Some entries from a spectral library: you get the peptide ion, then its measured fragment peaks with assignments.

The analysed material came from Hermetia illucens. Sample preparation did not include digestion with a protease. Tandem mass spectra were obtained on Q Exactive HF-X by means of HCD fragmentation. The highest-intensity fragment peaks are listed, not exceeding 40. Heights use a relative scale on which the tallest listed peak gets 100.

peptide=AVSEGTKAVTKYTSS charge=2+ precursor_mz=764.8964
110.072 10.9
126.055 17.2
129.102 67.1
136.076 28.3 "imm(Y)"
138.055 24.0
143.118 100.0 "a2"
144.066 10.2
168.066 15.7
171.113 68.6 "b2"
186.076 15.8
189.087 29.0 "internal-TS"
193.082 18.1 "y2"
204.087 21.2
213.123 11.6
217.081 13.8 "internal-SE"
230.150 16.3 "a3"
258.108 9.9
258.145 19.1 "b3"
265.119 21.7 "internal-YT"
294.130 12.7 "y3"
457.192 9.5 "y4"
579.243 11.4
585.288 13.0 "y5"
604.340 14.7
609.328 19.2 "b12-H2O 2+"
618.335 23.2 "b12 2+"
668.861 11.7 "b13 2+"
670.838 10.7 "y13-H2O 2+"
673.352 18.9 "b7"
679.844 35.2 "y13 2+"
686.327 14.6
712.374 9.3 "b14 2+"
744.392 16.9 "b8"
755.899 21.4
843.457 21.8 "b9"
856.443 12.9 "y8"
944.505 13.9 "b10"
984.536 11.3 "y9"
1072.598 11.3 "b11"
1358.676 14.8 "y13"
How sure: 99%

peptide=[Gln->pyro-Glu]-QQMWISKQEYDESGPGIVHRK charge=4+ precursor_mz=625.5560
182.081 2.0
209.103 3.7
216.134 2.4
219.080 4.4
225.043 3.9
235.145 1.9
239.095 7.5
240.097 10.2 "b2"
242.149 2.9
295.102 4.8
299.062 2.2
304.898 2.8
309.181 100.0
318.128 1.9
350.218 8.6 "internal-IVH"
370.123 2.1
371.136 3.8 "b3"
397.223 2.4
403.753 3.8 "y7 2+"
407.231 1.8
413.194 7.4
421.258 5.2
432.265 2.1 "y8 2+"
440.271 3.2 "y3"
475.779 1.9 "y9 2+"
510.312 2.0
529.221 2.8 "a4"
539.335 2.7 "y4"
557.218 5.3 "b4"
589.321 5.2
597.814 2.7 "y11 2+"
616.790 3.0
679.348 2.2 "y12 2+"
743.869 2.9 "y13 2+"
799.387 2.4 "y14-NH3 2+"
806.499 3.4 "y7"
807.903 2.1 "y14 2+"
808.398 3.1 "y14 2+ iso1"
863.523 2.9 "y8"
915.461 2.2 "y16 2+"
How sure: 99%

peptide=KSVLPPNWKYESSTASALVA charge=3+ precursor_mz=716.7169
185.165 12.1 "internal-VL-CO"
189.123 30.9 "y2"
197.166 7.0
213.160 8.1 "internal-VL"
216.135 8.1 "b2"
217.288 32.3
240.135 7.8
242.114 9.4
315.204 7.0 "b3"
400.294 11.4 "a4"
410.278 20.7 "b4-H2O"
428.287 100.0 "b4"
525.338 9.6 "b5"
527.941 7.6
672.361 6.9
736.435 7.7 "b7"
749.889 8.8 "b13-H2O 2+"
758.886 8.0 "b13 2+"
800.415 12.6 "b14-H2O 2+"
809.414 9.6 "b14 2+"
809.917 10.8 "b14 2+ iso1"
844.937 9.2 "b15 2+"
870.436 6.9
871.443 7.3
879.448 28.6 "b16-H2O 2+"
888.455 8.4 "b16 2+"
906.457 8.4
910.468 7.6
914.971 13.2 "b17-H2O 2+"
915.464 20.8 "b17-NH3 2+"
922.518 8.6 "b8"
923.970 23.8 "b17 2+"
981.016 8.8
1089.488 7.3
1261.573 11.9
1330.602 11.1
1348.612 7.7
1401.642 11.2
1419.656 25.6
1532.736 14.7
How sure: 99%

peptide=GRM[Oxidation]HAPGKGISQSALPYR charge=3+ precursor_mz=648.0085
136.076 13.8 "imm(Y)"
138.055 31.6
141.091 22.0
159.102 30.2
168.065 13.8
171.113 18.4 "internal-GI"
175.119 16.6 "y1"
186.076 15.1
204.086 16.7
216.617 33.2
219.134 28.1
270.180 18.7
276.107 15.4
283.176 27.3 "internal-PGK"
298.090 28.5
312.052 17.7
329.081 38.7
331.080 16.0
394.220 13.7
418.208 14.4 "y3-NH3"
422.731 25.5
426.222 15.0 "b8 2+"
435.243 29.2 "y3"
454.730 29.3 "b9 2+"
459.128 18.6
465.277 19.8
479.270 20.2
497.275 18.8
505.263 43.7 "b5-CH4SO"
511.277 13.2 "b10 2+"
548.322 15.0 "y4"
569.263 44.1 "b5"
619.358 22.4 "y5"
626.676 46.7 "prec-CH4SO 3+"
687.387 18.0 "y13 2+"
706.391 56.3 "y6"
834.448 28.5 "y7"
921.479 100.0 "y8"
997.366 14.4
1091.588 45.9 "y10"
How sure: 98%